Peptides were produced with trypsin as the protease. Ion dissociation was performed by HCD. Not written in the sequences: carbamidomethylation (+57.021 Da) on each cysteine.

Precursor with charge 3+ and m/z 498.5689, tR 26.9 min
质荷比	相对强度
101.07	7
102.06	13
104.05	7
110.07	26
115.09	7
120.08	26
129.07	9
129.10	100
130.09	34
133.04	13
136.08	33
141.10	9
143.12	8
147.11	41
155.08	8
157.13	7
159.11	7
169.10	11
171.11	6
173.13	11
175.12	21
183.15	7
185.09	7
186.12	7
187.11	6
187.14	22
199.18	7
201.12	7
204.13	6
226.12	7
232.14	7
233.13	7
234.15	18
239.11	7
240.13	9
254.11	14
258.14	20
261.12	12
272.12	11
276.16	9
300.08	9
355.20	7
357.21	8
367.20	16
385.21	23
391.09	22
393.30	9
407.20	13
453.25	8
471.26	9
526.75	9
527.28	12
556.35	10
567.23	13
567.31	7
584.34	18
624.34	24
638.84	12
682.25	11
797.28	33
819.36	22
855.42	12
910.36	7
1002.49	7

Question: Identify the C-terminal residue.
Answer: Lysine, K.

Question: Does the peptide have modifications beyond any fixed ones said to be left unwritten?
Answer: None.

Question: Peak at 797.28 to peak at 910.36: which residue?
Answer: Subtraction gives 113.08, which matches the residue mass of leucine or isoleucine (L/I) (113.08).

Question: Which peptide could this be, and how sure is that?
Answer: KAPSSLIDDCMEK
Est. probability: 0.99

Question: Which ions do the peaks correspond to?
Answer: 147.11 -> y1+, 276.16 -> y2+, 407.20 -> y3+, 567.23 -> y4+, 682.25 -> y5+, 797.28 -> y6+, 910.36 -> y7+, 471.26 -> b5+, 584.34 -> b6+, 129.10 -> y1-H2O+, 130.09 -> y1-NH3+, 258.14 -> y2-H2O+, 367.20 -> b4-NH3+, 453.25 -> b5-H2O+, 567.31 -> b6-NH3+, 556.35 -> a6+, 254.11 -> internal-PSS-H2O, 272.12 -> internal-PSS, 385.21 -> internal-PSSL, 391.09 -> internal-DDC, 102.06 -> Imm-E, 104.05 -> Imm-M, 133.04 -> Imm-C(cam)

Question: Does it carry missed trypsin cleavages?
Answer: 1 left uncut: after K1.

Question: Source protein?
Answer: TBC1 domain family member 4 (TBC1D4, O60343), residues 216 to 228.

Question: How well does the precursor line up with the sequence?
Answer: The error is -3.5 ppm, given a calculated m/z of 498.5707.

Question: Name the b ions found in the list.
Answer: b5 and b6.